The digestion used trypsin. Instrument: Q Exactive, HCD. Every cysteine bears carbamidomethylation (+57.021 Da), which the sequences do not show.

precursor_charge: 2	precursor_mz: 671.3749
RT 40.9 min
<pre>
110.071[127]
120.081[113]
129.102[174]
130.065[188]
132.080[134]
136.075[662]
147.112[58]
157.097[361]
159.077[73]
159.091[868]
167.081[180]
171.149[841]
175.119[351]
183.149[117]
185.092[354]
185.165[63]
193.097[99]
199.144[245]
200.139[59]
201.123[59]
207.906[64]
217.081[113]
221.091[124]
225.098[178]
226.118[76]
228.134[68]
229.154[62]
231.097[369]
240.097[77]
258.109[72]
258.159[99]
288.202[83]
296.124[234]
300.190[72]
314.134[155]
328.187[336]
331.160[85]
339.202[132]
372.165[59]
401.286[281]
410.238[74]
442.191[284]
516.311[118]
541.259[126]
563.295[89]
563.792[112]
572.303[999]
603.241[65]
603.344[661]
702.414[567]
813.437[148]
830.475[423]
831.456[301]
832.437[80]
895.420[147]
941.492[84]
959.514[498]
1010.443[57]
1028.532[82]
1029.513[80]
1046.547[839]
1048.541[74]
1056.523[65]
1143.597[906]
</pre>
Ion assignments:
m/z 175.119: y1
m/z 288.202: y2
m/z 401.286: y3
m/z 516.311: y4
m/z 603.344: y5
m/z 702.414: y6
m/z 830.475: y7
m/z 959.514: y8
m/z 1046.547: y9
m/z 1143.597: y10
m/z 572.303: y10++
m/z 199.144: b2
m/z 1028.532: y9-H2O
m/z 1029.513: y9-NH3
m/z 563.295: y10-H2O++
m/z 563.792: y10-NH3++
m/z 171.149: a2
m/z 157.097: PS-CO internal
m/z 167.081: PS-H2O internal
m/z 185.092: PS internal
m/z 200.139: QV-CO internal
m/z 217.081: SE internal
m/z 228.134: QV internal
m/z 240.097: EQ-H2O internal
m/z 258.109: EQ internal
m/z 296.124: PSE-H2O internal
m/z 314.134: PSE internal
m/z 442.191: PSEQ internal
m/z 541.259: PSEQV internal
Candidate sequences:
1. VVPSEQVSDILR (confident, 99%)
Modifications: none | Explained intensity: 63% | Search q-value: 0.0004 | Neutral mass: 1340.735 Da | Specificity: one end was not made by the enzyme | Order not shown by the fragments: none